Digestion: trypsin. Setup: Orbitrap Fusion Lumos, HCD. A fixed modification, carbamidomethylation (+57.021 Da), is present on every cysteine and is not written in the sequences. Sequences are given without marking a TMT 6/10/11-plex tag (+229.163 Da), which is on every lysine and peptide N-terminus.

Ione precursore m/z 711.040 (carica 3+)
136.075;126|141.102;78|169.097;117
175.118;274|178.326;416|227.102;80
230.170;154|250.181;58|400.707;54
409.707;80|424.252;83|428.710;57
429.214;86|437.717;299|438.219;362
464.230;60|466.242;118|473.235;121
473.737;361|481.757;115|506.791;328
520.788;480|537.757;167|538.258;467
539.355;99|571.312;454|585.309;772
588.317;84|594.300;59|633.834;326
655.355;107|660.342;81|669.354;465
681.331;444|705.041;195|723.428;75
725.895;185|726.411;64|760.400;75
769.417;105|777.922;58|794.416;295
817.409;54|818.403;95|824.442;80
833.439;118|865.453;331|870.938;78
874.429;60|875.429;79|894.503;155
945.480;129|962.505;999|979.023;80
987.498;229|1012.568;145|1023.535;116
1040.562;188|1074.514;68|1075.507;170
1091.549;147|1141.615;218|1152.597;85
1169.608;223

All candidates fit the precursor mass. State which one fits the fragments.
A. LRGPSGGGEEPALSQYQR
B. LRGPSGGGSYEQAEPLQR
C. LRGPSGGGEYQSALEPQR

A fits best. Match counts for b and y ions: 19 for A, 2 for B and 5 for C.

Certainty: very strong
Identified fragments:
136.075 → imm Y
141.102 → internal PA-CO
169.097 → internal PA
175.118 → y1
227.102 → internal EP
230.170 → cleaved tag
250.181 → b2²⁺
466.242 → y3
481.757 → y8²⁺
520.788 → b9²⁺
539.355 → b3-NH3
585.309 → b10²⁺
594.300 → y4
633.834 → b11²⁺
660.342 → b12-H2O²⁺
669.354 → b12²⁺
681.331 → y5
705.041 → parent-H2O³⁺
723.428 → b5-NH3
725.895 → b13²⁺
760.400 → b14-H2O²⁺
769.417 → b14²⁺
794.416 → y6
824.442 → b15-H2O²⁺
833.439 → b15²⁺
865.453 → y7
894.503 → b8-NH3
945.480 → y8-NH3
962.505 → y8
1012.568 → a9
1023.535 → b9-NH3
1040.562 → b9
1074.514 → y9-NH3
1091.549 → y9
1141.615 → a10
1169.608 → b10